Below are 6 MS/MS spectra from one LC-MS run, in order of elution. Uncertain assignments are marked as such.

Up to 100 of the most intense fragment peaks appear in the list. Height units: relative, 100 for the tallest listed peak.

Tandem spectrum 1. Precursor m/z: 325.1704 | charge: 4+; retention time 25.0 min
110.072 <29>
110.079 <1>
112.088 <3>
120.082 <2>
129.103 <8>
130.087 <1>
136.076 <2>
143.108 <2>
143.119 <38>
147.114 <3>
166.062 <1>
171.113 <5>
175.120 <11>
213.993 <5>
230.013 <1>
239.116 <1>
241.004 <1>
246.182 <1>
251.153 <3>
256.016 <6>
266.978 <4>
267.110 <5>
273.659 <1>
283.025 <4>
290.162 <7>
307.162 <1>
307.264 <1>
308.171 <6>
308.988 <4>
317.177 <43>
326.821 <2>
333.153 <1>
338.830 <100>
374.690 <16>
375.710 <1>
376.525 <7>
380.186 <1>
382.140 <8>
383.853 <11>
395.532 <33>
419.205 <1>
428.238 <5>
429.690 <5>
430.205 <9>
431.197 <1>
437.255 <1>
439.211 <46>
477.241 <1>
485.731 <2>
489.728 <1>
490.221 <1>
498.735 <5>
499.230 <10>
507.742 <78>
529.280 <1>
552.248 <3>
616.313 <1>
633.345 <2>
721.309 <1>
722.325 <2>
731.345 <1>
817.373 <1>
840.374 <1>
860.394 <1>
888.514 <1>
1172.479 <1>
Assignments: 175.120 = y1; 273.659 = y4^2; 633.345 = y5; 317.177 = y5^2; 374.690 = y6^2; 439.211 = y7^2; 507.742 = y8^2; 338.830 = y8^3; 376.525 = y9^3; 395.532 = y10^3; 171.113 = b2; 428.238 = y3-NH3; 616.313 = y5-NH3; 308.171 = y5-H2O^2; 731.345 = y6-NH3; 860.394 = y7-NH3; 430.205 = y7-H2O^2; 498.735 = y8-H2O^2; 499.230 = y8-NH3^2; 143.119 = a2; 239.116 = internal HE-CO; 251.153 = internal IH; 267.110 = internal HE; 382.140 = internal HED; 110.072 = Imm-H; 112.088 = Imm-R-NH3
ID: LGIHEDSTNRR - possible; else LGIHEDSQN(+0.98)RK - unlikely; else LGIHEDSQ(+0.98)NRK - unlikely
Measured neutral mass: 1296.652 Da

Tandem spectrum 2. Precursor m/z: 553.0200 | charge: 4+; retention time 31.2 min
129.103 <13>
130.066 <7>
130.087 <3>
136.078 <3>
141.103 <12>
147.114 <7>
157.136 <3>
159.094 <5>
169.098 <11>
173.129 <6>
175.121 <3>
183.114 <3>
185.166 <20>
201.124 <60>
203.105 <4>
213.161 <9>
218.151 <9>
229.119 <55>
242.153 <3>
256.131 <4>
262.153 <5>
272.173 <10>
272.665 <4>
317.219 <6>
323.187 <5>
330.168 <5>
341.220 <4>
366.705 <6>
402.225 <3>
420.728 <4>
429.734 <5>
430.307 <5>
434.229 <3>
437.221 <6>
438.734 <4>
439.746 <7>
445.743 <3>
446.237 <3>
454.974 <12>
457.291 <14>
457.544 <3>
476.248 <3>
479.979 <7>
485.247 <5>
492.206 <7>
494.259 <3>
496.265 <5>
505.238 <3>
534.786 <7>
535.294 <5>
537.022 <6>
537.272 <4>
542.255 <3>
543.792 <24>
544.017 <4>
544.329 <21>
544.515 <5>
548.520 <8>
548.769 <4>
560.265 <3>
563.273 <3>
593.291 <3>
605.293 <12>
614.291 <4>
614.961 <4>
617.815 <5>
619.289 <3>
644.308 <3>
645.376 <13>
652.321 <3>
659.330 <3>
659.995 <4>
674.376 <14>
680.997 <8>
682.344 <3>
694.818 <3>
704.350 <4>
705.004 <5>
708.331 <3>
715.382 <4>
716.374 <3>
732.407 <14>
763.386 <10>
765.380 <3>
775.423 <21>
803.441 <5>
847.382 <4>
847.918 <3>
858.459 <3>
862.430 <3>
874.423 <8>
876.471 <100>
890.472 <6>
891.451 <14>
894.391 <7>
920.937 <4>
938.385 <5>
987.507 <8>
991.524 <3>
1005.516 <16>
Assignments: 175.121 = y1; 272.173 = y2; 457.291 = y4; 544.329 = y5; 272.665 = y5^2; 645.376 = y6; 323.187 = y6^2; 732.407 = y7; 366.705 = y7^2; 803.441 = y8; 402.225 = y8^2; 890.472 = y9; 445.743 = y9^2; 991.524 = y10; 496.265 = y10^2; 617.815 = y12^2; 920.937 = y17^2; 614.291 = y17^3; 680.997 = y19^3; 169.098 = b2; 256.131 = b3; 715.382 = y7-NH3; 694.818 = b13-H2O^2; 141.103 = a2; 537.022 = p-CH4SO^4; 548.520 = p-H2O^4; 548.769 = p-NH3^4; 159.094 = Imm-W; 537.272 = p-CH4SO^4+i
ID: PASIM(+15.99)ESDKGWTSASTSGKPR - confident
Theoretical neutral mass: 2208.0481 Da | Mass error: +1.3 ppm | Explained intensity: 24% | Measured neutral mass: 2208.051 Da

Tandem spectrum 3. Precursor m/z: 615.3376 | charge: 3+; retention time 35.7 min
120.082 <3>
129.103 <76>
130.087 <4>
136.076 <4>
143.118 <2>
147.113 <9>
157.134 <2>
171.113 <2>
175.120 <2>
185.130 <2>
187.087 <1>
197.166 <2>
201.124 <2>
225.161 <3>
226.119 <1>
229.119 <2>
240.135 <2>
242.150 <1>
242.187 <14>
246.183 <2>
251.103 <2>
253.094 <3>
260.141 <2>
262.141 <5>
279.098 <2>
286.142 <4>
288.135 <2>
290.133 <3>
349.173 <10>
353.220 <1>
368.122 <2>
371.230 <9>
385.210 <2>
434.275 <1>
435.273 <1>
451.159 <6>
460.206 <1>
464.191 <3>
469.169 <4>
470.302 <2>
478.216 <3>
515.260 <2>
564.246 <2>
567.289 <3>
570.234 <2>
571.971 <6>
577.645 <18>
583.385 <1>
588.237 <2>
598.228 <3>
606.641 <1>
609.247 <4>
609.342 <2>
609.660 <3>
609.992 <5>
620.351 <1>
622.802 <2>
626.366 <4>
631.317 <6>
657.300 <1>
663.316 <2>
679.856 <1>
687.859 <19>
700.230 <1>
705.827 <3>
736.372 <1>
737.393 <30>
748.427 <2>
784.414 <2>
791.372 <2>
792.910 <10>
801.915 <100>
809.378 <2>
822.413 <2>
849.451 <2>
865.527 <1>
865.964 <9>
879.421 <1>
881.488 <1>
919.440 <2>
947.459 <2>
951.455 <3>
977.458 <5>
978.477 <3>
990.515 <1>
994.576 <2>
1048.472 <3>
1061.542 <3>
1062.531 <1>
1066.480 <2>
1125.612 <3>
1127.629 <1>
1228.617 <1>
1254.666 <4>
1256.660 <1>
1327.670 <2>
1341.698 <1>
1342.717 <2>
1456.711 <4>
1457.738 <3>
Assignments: 147.113 = y1; 262.141 = y2; 349.173 = y3; 478.216 = y4; 809.378 = y7; 977.458 = y9; 567.289 = y10^2; 631.317 = y11^2; 687.859 = y12^2; 737.393 = y13^2; 801.915 = y14^2; 865.964 = y15^2; 577.645 = y15^3; 242.187 = b2; 371.230 = b3; 470.302 = b4; 583.385 = b5; 434.275 = b7^2; 748.427 = b13^2; 849.451 = b15^2; 129.103 = y1-H2O; 130.087 = y1-NH3; 460.206 = y4-H2O; 622.802 = y11-NH3^2; 792.910 = y14-H2O^2; 225.161 = b2-NH3; 353.220 = b3-H2O; 609.660 = p-NH3^3; 201.124 = internal SI; 229.119 = internal EV; 242.150 = internal LQ; 609.992 = p-NH3^3+i
ID: LKEVLQRPASIMESDK - confident
Theoretical neutral mass: 1842.9873 Da | Mass error: +2.0 ppm | Explained intensity: 70% | Measured neutral mass: 1842.991 Da

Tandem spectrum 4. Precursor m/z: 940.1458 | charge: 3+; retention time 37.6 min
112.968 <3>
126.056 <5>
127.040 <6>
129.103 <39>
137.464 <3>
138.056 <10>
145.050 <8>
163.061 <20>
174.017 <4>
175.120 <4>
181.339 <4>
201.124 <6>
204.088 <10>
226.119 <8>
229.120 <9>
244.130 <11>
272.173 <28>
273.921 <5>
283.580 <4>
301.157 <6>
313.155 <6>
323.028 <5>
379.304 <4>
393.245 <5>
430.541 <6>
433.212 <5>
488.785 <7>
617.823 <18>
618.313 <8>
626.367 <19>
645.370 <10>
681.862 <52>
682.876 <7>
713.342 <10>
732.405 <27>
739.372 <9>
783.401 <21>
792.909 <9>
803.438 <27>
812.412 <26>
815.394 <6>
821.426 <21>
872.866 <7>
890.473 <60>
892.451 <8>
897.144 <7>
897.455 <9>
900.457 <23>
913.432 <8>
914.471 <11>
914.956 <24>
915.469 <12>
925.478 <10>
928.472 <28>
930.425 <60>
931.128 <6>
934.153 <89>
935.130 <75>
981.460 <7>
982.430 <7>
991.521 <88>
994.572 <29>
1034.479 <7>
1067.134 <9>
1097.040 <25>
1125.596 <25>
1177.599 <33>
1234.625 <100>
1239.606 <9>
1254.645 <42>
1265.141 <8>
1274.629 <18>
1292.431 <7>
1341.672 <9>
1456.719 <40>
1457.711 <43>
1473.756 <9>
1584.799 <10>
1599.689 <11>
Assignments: 175.120 = y1; 272.173 = y2; 645.370 = y6; 732.405 = y7; 803.438 = y8; 890.473 = y9; 991.521 = y10; 1177.599 = y11; 1234.625 = y12; 617.823 = y12^2; 681.862 = y13^2; 739.372 = y14^2; 1097.040 = y21^2; 229.120 = b2; 626.367 = b5; 994.572 = b9; 1254.645 = b11; 1456.719 = b13; 1584.799 = b14; 792.909 = b14^2; 821.426 = b15^2; 914.471 = b16^2; 488.785 = b9-H2O^2; 812.412 = b15-H2O^2; 1265.141 = b24-H2O^2; 201.124 = a2; 934.153 = p-H2O^3; 244.130 = internal DK; 1457.711 = b13+i
ID: EVLQRPASIMESDKGWTSASTSGKPR - confident
Theoretical neutral mass: 2817.4079 Da | Mass error: +2.7 ppm | Explained intensity: 58% | Measured neutral mass: 2817.416 Da

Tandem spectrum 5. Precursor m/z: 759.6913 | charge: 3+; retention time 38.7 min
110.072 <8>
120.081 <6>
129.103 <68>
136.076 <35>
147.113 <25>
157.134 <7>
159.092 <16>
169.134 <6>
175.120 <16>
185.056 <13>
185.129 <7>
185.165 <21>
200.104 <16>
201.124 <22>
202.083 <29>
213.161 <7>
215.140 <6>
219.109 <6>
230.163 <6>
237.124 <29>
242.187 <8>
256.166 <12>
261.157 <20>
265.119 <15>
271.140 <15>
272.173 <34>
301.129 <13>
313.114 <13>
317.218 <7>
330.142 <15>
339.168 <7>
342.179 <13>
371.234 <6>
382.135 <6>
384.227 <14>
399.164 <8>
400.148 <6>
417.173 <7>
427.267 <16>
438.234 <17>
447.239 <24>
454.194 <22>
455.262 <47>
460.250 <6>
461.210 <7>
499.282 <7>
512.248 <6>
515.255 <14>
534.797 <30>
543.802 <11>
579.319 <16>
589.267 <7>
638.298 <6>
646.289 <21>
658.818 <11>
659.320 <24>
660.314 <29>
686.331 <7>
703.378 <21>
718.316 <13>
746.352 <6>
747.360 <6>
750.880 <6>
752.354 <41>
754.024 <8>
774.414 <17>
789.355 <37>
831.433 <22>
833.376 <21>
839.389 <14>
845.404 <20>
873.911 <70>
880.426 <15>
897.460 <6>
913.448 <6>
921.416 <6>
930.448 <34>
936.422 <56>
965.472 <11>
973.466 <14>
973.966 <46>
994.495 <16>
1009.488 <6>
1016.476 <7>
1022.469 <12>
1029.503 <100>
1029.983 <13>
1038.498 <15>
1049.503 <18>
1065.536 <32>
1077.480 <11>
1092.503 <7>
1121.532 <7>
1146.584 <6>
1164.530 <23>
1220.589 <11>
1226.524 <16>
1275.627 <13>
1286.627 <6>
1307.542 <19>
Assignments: 147.113 = y1; 261.157 = y2; 447.239 = y3; 659.320 = y5; 746.352 = y6; 833.376 = y7; 1029.503 = y9; 515.255 = y9^2; 752.354 = y14^2; 845.404 = y15^2; 873.911 = y16^2; 930.448 = y17^2; 973.966 = y18^2; 202.083 = b2; 330.142 = b3; 417.173 = b4; 129.103 = y1-H2O; 965.472 = y18-NH3^2; 185.056 = b2-NH3; 313.114 = b3-NH3; 399.164 = b4-H2O; 400.148 = b4-NH3; 512.248 = b5-H2O; 301.129 = internal GWG; 159.092 = Imm-W; 747.360 = y6+i
ID: SNQSLGWGDSSKPVSSPDWNK picked at isotope +1 - probable
Theoretical neutral mass: 2275.0505 Da | Explained intensity: 38% | Measured neutral mass: 2276.052 Da (M+1 peak)

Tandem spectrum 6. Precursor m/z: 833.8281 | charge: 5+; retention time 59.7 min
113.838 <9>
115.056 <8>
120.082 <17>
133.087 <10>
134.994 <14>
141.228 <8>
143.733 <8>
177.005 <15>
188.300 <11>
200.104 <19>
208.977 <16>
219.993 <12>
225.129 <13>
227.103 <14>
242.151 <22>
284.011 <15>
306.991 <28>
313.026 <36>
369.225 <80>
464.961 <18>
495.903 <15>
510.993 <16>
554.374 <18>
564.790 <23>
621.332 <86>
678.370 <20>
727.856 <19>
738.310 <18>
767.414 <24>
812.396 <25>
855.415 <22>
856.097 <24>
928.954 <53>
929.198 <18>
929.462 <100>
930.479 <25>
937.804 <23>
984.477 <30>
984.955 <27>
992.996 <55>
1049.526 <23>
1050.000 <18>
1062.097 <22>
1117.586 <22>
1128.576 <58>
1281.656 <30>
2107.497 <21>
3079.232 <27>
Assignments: 369.225 = y3; 1117.586 = y9; 855.415 = y14^2; 928.954 = y15^2; 992.996 = y16^2; 1049.526 = y17^2; 929.462 = b8; 1128.576 = b10; 984.477 = y16-NH3^2; 812.396 = b7-H2O; 120.082 = Imm-F
ID: TPFQVEQVAQLLTGSPELQLQFSNDIYSTYHLFPPR picked at isotope +1 - possible
Measured neutral mass: 4164.104 Da (M+1 peak)

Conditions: The sample was sourced from Homo sapiens. The proteins were cleaved with trypsin. Fragmentation technique: HCD.